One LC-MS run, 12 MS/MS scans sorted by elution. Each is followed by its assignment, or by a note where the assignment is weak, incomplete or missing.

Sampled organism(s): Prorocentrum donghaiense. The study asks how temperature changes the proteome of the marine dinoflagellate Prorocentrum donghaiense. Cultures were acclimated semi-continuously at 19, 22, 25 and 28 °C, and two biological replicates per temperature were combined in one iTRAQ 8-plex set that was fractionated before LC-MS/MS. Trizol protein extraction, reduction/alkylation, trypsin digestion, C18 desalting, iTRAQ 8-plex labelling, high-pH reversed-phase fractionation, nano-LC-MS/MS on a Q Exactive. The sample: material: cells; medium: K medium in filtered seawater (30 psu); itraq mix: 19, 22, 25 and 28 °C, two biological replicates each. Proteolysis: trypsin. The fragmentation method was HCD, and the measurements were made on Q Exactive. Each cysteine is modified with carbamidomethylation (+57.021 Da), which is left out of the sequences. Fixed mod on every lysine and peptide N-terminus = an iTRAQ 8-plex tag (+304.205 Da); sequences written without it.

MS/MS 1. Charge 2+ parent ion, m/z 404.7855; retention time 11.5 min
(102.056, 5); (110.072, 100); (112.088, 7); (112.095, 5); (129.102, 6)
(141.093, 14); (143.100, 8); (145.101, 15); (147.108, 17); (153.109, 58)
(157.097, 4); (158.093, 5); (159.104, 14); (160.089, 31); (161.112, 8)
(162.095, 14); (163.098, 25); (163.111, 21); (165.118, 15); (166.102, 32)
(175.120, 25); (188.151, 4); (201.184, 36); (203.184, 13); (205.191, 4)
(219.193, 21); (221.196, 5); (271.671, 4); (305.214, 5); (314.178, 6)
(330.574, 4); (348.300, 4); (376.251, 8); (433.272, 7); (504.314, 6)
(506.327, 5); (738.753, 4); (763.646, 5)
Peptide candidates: unassigned

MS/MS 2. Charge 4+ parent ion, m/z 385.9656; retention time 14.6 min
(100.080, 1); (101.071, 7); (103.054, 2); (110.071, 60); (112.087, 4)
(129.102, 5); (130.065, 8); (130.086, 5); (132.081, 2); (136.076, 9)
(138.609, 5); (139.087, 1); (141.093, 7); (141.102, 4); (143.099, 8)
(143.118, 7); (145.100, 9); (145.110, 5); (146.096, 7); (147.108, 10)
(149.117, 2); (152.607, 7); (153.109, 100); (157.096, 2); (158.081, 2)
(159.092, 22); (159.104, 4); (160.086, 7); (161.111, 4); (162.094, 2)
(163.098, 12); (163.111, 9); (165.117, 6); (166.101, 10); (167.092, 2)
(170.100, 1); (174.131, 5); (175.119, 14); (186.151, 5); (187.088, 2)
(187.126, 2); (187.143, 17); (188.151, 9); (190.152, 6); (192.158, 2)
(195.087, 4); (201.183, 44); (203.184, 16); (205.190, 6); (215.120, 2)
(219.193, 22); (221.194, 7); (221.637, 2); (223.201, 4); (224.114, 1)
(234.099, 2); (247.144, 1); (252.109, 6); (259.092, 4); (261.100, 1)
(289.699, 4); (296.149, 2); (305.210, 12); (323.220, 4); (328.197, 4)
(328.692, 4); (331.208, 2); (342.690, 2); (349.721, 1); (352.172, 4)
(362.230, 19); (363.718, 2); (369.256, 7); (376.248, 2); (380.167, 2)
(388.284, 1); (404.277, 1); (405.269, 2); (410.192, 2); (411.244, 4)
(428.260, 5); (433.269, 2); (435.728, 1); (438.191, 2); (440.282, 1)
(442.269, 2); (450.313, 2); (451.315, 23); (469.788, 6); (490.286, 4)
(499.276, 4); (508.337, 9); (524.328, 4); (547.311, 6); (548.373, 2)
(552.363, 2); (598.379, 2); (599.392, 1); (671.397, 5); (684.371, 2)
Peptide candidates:
#1 GAGGHWYGK | probable, 95%
Protein: phosphoribosylaminoimidazole carboxylase (PCOR1329_LOCUS60550, A0ABN9VRD1)
Residues: 1685-1693
Residues the ladder does not order: none
Annotated peaks: y1 (451.315), y2 (508.337), y3 (671.397), b1 (362.230), b2 (433.269), b3 (490.286), b4 (547.311), b5 (684.371), b5++ (342.690), b6++ (435.728), a2 (405.269), internal GGH (252.109), Imm-H (110.071), Imm-Y (136.076), Imm-W (159.092), whole tag (305.210)

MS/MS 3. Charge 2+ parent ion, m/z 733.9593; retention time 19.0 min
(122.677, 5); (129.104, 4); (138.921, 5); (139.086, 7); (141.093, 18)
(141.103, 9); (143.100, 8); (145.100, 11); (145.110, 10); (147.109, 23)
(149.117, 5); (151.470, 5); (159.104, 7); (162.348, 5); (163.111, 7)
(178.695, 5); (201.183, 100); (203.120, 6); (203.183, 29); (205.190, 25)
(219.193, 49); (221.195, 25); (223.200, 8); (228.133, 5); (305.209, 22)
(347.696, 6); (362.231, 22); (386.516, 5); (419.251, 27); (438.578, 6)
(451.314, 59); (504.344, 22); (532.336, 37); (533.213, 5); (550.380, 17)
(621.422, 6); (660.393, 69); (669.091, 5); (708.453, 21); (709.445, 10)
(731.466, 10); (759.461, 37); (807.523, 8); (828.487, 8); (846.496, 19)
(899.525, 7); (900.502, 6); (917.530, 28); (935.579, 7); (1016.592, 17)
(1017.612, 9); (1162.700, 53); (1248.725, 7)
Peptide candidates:
#1 GGLNISAVK | secure, 98%
Protein: Heat shock protein 60 (PCOR1329_LOCUS53909, A0ABN9V2H4)
Residues: 71-79
Residues the ladder does not order: N4-I5
Annotated peaks: y1 (451.314), y2 (550.380), y3 (621.422), y4 (708.453), y6 (935.579), b1 (362.231), b2 (419.251), b3 (532.336), b5 (759.461), b6 (846.496), b7 (917.530), b8 (1016.592), b6-H2O (828.487), b7-H2O (899.525), b7-NH3 (900.502), a3 (504.344), a5 (731.466), whole tag (305.209)

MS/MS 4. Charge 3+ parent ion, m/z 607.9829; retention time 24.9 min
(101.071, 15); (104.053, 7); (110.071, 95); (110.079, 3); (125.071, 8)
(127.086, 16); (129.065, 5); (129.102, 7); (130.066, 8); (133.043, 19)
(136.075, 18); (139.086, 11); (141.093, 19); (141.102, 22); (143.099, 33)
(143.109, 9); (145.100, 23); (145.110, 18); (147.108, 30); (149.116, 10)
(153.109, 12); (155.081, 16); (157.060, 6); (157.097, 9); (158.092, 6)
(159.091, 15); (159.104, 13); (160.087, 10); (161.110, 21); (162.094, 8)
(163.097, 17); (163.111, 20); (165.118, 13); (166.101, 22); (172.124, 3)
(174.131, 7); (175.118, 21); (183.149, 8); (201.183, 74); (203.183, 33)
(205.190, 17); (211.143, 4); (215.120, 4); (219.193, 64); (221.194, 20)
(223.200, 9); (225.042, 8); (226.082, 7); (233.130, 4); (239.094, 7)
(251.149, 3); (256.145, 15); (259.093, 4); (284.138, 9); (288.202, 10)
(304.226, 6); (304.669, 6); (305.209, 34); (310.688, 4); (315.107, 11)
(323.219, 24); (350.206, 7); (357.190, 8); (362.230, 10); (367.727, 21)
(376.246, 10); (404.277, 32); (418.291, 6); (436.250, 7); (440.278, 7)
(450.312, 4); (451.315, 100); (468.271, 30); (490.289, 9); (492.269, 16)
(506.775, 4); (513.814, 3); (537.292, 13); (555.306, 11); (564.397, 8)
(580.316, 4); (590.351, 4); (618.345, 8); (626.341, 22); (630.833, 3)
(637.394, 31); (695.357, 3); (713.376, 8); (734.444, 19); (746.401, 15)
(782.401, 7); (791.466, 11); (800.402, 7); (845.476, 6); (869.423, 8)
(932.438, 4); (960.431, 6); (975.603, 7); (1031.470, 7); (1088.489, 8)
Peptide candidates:
#1 YSAASCSGPWK | favoured, 80%
#2 YSASACSGPWK | outside chance, 5%
Two adjacent residues could be the other way round.
Annotated peaks for the leading candidate: y1 (451.315), y2 (637.394), y3 (734.444), y3++ (367.727), y4 (791.466), b1 (468.271), b2 (555.306), b3 (626.341), b7 (1031.470), b8 (1088.489), y2-NH3++ (310.688), b2-H2O (537.292), a1 (440.278), Imm-C(cam) (133.043), Imm-Y (136.075), Imm-W (159.091), whole tag (305.209)

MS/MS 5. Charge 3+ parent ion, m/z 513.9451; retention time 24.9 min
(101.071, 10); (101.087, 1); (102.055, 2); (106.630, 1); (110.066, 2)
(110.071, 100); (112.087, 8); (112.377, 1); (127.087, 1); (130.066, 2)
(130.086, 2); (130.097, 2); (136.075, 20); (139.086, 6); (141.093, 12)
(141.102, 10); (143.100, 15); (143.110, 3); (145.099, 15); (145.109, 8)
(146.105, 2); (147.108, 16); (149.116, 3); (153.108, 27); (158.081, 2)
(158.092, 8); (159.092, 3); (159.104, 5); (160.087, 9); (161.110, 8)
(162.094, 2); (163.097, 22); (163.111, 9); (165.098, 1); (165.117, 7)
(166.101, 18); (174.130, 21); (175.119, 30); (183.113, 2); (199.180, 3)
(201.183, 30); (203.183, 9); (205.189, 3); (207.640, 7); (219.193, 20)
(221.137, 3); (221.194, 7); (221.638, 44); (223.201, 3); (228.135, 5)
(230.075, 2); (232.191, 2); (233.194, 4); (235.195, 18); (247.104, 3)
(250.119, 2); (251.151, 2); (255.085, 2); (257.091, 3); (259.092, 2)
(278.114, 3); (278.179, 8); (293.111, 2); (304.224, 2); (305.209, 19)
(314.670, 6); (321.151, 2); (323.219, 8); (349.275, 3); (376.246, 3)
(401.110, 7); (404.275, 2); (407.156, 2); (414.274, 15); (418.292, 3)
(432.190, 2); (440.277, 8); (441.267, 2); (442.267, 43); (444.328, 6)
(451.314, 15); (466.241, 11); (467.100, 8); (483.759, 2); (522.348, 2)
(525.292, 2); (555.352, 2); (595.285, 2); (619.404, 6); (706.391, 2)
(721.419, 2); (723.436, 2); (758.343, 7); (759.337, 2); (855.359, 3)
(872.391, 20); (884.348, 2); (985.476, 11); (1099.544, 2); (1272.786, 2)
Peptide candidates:
#1 HLLNYEQYR | probable, 90%
Protein: Glycoside hydrolase family 31 N-terminal domain-containing protein (PCOR1329_LOCUS49099, A0ABN9UNT6)
Residues: 191-199
Residues the ladder does not order: Q7-Y8
Annotated peaks: y1 (175.119), y3 (466.241), y4 (595.285), y5 (758.343), y6 (872.391), y7 (985.476), b1 (442.267), b1++ (221.638), b2 (555.352), b2++ (278.179), y1-NH3 (158.092), y2-NH3 (321.151), y6-NH3 (855.359), a1 (414.274), internal NYE (407.156), Imm-Q (101.071), Imm-E (102.055), Imm-H (110.071), Imm-R-NH3 (112.087), Imm-Y (136.075)

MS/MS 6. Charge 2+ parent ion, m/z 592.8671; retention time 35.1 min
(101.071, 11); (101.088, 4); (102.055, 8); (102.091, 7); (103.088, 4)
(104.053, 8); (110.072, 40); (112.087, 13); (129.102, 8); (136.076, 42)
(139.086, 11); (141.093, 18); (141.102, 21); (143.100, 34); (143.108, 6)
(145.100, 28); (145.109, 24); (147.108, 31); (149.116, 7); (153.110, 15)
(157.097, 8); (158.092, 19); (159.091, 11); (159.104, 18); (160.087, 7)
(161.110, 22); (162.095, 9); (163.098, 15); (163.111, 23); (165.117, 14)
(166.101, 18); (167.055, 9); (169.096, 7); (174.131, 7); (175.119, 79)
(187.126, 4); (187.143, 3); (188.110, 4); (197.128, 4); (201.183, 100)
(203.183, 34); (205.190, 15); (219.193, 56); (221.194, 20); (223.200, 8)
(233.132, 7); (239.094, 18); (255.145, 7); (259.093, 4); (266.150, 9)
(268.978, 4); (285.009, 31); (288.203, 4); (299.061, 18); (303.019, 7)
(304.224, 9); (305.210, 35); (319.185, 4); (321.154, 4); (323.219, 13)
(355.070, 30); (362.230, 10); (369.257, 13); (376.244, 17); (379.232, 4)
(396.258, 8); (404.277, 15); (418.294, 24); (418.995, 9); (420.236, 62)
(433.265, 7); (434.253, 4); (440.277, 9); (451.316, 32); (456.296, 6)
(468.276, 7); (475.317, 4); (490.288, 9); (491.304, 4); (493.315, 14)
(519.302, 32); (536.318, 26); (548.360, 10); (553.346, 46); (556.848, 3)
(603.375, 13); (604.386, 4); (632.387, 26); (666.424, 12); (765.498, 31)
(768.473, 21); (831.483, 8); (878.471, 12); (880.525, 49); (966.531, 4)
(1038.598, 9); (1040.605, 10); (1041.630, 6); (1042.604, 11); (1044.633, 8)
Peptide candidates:
#1 DVIPPALR | probable, 85%
Protein: DEAD-box RNA helicase Q domain-containing protein (PCOR1329_LOCUS59694, A0ABN9VNI4)
Residues: 164-171
Residues the ladder does not order: P5-A6
Annotated peaks: y1 (175.119), y2 (288.203), y4 (456.296), y5 (553.346), y6 (666.424), y7 (765.498), b1 (420.236), b2 (519.302), b3 (632.387), y1-NH3 (158.092), y5-NH3 (536.318), a2 (491.304), a3 (604.386), internal PPA (266.150), internal IPPA (379.232), Imm-R-NH3 (112.087), whole tag (305.210)

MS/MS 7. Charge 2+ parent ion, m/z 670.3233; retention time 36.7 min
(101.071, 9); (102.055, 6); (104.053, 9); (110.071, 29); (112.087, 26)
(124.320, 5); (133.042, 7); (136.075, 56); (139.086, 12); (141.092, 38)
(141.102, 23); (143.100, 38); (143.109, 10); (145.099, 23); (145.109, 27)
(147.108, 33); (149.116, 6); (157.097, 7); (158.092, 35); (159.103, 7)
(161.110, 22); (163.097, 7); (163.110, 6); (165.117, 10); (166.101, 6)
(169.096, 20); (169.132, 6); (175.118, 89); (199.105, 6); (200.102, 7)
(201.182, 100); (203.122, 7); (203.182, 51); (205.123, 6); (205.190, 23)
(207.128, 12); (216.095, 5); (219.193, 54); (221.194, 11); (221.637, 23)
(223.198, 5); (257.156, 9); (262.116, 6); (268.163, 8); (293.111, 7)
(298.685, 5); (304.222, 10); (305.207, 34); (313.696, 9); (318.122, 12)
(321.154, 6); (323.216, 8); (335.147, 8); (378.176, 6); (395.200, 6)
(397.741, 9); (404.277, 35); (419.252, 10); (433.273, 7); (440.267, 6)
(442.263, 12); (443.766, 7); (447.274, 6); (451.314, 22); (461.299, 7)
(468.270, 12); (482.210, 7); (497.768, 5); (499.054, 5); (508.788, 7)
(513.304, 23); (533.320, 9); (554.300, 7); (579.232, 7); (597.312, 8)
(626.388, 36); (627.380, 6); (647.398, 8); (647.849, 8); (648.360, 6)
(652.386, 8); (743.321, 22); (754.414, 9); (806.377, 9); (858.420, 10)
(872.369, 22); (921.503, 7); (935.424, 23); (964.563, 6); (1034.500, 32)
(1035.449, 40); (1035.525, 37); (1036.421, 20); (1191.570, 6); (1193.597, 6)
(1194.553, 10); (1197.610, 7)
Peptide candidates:
#1 YEFNFCR | uncertain, 55%
Annotated peaks: y1 (175.118), y2 (335.147), y3 (482.210), y5 (743.321), y6 (872.369), b1 (468.270), b2 (597.312), b4 (858.420), y1-NH3 (158.092), y2-NH3 (318.122), y4-NH3 (579.232), Imm-E (102.055), Imm-R-NH3 (112.087), Imm-C(cam) (133.042), Imm-Y (136.075), whole tag (305.207)

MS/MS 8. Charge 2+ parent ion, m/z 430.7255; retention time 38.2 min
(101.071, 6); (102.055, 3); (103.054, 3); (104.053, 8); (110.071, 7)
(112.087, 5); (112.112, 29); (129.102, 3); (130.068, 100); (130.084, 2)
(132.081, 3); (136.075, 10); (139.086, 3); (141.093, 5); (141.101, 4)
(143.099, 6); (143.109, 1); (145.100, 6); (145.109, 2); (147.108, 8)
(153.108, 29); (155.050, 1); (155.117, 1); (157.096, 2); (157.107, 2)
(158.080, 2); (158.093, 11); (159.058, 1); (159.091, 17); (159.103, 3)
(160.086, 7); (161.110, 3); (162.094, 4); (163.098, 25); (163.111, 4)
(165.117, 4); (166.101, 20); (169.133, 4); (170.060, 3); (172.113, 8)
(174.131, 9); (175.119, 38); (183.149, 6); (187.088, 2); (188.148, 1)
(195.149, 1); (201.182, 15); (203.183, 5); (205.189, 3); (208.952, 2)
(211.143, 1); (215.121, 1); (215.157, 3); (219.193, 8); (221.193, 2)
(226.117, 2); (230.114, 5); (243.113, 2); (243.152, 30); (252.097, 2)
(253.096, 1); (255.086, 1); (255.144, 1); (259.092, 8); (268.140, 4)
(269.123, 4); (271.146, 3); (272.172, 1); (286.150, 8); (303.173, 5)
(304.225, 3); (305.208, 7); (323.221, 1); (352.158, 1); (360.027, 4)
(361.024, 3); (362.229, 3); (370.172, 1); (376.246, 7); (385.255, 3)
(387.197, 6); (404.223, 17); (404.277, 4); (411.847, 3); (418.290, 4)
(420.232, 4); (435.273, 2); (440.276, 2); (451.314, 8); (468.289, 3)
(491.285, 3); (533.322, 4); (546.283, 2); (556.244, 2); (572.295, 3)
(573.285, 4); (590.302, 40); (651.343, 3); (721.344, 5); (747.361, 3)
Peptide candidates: no confident match

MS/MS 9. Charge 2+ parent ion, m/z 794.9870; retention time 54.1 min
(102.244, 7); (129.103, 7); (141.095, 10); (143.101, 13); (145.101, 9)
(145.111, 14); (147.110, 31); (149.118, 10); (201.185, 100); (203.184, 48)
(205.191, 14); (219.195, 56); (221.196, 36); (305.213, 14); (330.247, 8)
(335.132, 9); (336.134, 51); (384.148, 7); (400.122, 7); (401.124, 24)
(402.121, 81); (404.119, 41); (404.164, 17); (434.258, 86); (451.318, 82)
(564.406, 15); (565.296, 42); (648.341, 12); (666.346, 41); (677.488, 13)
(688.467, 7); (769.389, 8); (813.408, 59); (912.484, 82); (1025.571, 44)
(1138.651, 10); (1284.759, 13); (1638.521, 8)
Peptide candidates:
#1 EMTFVILK | probable, 90%
Protein: 3-hydroxyacyl-[acyl-carrier-protein] dehydratase (PCOR1329_LOCUS24154, A0ABN9RXF0)
Residues: 284-291
Residues the ladder does not order: none
Annotated peaks: y1 (451.318), y2 (564.406), y3 (677.488), b1 (434.258), b2 (565.296), b3 (666.346), b4 (813.408), b5 (912.484), b6 (1025.571), b7 (1138.651), b3-H2O (648.341), whole tag (305.213)

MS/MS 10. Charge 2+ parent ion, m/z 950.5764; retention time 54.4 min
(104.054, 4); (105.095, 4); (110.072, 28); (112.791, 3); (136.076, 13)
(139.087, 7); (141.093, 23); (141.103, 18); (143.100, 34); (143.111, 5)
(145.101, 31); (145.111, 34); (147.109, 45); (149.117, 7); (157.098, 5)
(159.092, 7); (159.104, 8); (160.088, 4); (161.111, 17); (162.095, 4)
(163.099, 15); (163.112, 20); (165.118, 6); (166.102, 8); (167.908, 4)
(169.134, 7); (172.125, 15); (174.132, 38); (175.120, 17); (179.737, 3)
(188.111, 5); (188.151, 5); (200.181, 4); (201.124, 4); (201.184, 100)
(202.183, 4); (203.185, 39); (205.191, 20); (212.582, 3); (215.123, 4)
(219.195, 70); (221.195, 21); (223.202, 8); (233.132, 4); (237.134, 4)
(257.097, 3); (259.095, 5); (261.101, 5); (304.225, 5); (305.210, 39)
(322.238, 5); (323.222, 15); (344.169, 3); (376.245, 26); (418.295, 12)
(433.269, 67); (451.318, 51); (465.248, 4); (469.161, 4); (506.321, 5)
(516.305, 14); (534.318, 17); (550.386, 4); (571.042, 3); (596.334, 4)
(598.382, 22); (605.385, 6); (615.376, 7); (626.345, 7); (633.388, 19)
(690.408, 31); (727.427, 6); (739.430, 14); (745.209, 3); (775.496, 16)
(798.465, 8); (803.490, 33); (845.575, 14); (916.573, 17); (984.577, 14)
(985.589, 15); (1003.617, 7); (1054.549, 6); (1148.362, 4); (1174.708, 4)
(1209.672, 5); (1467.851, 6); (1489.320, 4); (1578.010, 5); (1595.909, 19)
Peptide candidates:
#1 QTVGLISVAEFK | probable, 90%
Protein: Uncharacterized protein (PCOR1329_LOCUS34380, A0ABN9T0I3)
Residues: 85-96
Residues the ladder does not order: none
Annotated peaks: y1 (451.318), y2 (598.382), y3 (727.427), y4 (798.465), y6 (984.577), y11 (1467.851), b1 (433.269), b2 (534.318), b3 (633.388), b4 (690.408), b5 (803.490), b6 (916.573), b7 (1003.617), b2-H2O (516.305), b3-H2O (615.376), b7-H2O (985.589), a2 (506.321), a3 (605.385), a5 (775.496), whole tag (305.210)

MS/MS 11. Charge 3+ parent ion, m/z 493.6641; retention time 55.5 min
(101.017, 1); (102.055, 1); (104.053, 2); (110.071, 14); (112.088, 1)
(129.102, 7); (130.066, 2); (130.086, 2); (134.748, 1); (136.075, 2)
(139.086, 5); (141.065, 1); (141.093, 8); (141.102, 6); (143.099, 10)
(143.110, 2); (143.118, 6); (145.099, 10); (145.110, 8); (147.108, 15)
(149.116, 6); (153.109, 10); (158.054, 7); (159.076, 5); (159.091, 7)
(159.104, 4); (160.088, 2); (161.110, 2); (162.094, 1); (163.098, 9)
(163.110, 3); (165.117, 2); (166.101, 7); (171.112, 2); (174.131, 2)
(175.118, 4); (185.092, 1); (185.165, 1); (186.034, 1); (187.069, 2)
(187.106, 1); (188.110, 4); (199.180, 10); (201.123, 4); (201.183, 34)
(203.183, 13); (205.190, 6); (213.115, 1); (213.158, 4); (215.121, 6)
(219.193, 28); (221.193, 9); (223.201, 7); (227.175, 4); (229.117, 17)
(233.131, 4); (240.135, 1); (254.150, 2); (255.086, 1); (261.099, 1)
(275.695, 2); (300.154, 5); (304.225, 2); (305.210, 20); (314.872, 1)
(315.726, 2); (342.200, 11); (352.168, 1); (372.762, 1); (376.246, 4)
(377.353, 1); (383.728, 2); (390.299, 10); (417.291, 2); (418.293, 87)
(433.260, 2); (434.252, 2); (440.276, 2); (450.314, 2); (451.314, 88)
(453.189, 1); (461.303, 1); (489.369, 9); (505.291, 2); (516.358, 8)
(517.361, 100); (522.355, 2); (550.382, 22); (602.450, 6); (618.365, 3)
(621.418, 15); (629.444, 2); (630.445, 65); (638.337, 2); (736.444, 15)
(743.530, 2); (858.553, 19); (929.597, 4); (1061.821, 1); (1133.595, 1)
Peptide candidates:
#1 LVLIDAVK | probable, 95%
Protein: PH domain-containing protein (PCOR1329_LOCUS17705, A0ABN9R586)
Residues: 191-198
Residues the ladder does not order: none
Annotated peaks: y1 (451.314), y2 (550.382), y2++ (275.695), y3 (621.418), y4 (736.444), b1 (418.293), b2 (517.361), b3 (630.445), b4 (743.530), b5 (858.553), b6 (929.597), a1 (390.299), a2 (489.369), a3 (602.450), internal AV-CO (143.118), internal DA-CO (159.076), internal AV (171.112), internal VL-CO (185.165), internal DA (187.069), internal LI-CO (199.180), internal ID-CO (201.123), internal VL (213.158), internal LI (227.175), internal ID (229.117), internal IDA (300.154), internal LID (342.200), whole tag (305.210)

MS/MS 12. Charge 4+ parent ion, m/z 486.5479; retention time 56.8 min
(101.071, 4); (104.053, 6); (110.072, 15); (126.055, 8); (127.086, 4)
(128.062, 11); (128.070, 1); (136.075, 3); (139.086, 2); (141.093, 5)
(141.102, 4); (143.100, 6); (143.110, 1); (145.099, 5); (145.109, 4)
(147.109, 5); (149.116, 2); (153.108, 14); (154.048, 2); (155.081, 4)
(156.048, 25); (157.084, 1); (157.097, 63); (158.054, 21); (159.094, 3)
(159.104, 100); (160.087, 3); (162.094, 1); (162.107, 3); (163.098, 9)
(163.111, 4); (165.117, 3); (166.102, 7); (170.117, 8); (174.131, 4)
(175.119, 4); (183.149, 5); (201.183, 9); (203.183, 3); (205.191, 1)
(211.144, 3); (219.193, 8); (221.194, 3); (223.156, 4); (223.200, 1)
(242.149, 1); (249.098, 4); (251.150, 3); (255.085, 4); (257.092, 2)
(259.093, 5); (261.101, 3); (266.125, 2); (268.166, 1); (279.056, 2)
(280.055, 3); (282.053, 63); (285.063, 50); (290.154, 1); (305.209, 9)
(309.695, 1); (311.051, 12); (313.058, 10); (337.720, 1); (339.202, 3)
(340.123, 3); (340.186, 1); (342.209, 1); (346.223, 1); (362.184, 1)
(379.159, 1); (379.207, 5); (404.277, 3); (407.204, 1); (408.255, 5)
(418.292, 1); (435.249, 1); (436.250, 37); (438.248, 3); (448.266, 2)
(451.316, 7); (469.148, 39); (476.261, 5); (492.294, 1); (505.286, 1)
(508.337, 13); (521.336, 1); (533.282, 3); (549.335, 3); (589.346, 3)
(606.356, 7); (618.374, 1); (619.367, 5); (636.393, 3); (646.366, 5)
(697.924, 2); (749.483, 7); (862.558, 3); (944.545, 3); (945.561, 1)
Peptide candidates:
#1 MLGPLQHILQGK | secure, 98%
Protein: Cyclic nucleotide-binding domain-containing protein (PCOR1329_LOCUS44844, A0ABN9U3D4)
Residues: 386-397
Residues the ladder does not order: P4-Q6
Annotated peaks: y1 (451.316), y2 (508.337), y3 (636.393), y4 (749.483), y5 (862.558), y10++ (697.924), b1 (436.250), b2 (549.335), b3 (606.356), b6 (944.545), y3-NH3 (619.367), b8-NH3++ (589.346), a1 (408.255), a2 (521.336), Imm-Q (101.071), Imm-M (104.053), Imm-H (110.072), whole tag (305.209)